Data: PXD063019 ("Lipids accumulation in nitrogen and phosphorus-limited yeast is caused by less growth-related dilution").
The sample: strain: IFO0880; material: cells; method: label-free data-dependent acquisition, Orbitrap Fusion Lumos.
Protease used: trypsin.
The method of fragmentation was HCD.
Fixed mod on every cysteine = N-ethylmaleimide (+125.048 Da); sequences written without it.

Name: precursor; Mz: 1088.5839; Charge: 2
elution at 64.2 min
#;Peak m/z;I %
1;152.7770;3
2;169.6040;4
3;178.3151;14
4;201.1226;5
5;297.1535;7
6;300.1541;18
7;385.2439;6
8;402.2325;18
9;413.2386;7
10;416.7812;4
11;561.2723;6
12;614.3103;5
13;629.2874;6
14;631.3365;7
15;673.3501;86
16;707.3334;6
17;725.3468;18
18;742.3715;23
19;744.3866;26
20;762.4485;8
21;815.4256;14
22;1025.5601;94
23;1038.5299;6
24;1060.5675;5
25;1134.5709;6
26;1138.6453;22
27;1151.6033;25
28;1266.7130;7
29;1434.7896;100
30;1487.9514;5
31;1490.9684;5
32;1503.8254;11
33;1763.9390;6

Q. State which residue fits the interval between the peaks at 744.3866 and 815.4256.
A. The gap is 71.0390, which matches alanine (A), residue mass 71.0371.

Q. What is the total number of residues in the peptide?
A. 22 residues long.

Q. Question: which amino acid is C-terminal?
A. K, lysine.

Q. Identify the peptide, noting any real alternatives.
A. LADISNQPAQLPLAAPSSPASK (very high)

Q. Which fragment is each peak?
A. 402.2325 -> y(4); 673.3501 -> y(7); 744.3866 -> y(8); 815.4256 -> y(9); 1025.5601 -> y(11); 1138.6453 -> y(12); 1266.7130 -> y(13); 1434.7896 -> y(15); 1763.9390 -> y(18); 300.1541 -> b(3); 413.2386 -> b(4); 614.3103 -> b(6); 742.3715 -> b(7); 1038.5299 -> b(10); 1151.6033 -> b(11); 1503.8254 -> b(15); 725.3468 -> b(7)-NH3; 1134.5709 -> b(11)-NH3; 385.2439 -> a(4); 201.1226 -> int(IS); 297.1535 -> int(QPA)

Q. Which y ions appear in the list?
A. y4, y7, y8, y9, y11, y12, y13, y15 and y18.

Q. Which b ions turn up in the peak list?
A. b3, b4, b6, b7, b10, b11 and b15.